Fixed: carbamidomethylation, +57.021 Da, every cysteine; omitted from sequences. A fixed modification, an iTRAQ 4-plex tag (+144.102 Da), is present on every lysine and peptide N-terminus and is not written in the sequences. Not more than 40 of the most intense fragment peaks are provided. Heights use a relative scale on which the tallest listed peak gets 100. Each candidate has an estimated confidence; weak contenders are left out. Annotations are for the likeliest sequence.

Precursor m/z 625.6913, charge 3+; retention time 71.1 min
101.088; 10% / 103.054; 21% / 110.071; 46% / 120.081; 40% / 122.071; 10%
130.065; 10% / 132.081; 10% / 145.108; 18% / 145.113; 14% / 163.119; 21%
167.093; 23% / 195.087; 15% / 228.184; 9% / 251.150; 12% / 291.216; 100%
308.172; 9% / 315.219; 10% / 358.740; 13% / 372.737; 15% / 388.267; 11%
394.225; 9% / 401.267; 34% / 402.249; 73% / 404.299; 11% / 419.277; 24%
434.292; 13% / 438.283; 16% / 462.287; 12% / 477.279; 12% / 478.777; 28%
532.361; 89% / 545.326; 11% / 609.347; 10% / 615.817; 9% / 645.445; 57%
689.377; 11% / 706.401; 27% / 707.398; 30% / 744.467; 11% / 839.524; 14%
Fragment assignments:
110.071	H immonium
120.081	F immonium
167.093	GH-CO internal
195.087	GH internal
251.150	HL internal
291.216	y(1)
308.172	GHL internal
315.219	b(2)
401.267	y(2)-H2O
402.249	y(2)-NH3
419.277	y(2)
434.292	a(3)
462.287	b(3)
532.361	y(3)
545.326	b(4)-H2O
615.817	b(11)++
645.445	y(4)
689.377	b(6)-H2O
707.398	b(6)
839.524	y(6)
Candidates, best first:
#1 VAFTGSTEVGHLIQK (near certain)
Modifications: only the fixed ones | Mass error: +0.8 ppm | Intensity explained: 69% | Backbone bonds with an ion: 8 of 14 | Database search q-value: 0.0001 | Species: Homo sapiens | Residues whose order the peaks leave open: V1-A2, T4-S6, T7-V9, G10-H11

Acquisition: Origin (species): Homo sapiens. Sample details: material: brain vessel tissue; groups in itraq mix: control and three intracranial aneurysm subgroups (pooled). Peptides were generated by digestion with trypsin. Fragmentation: HCD; instrument: LTQ Orbitrap.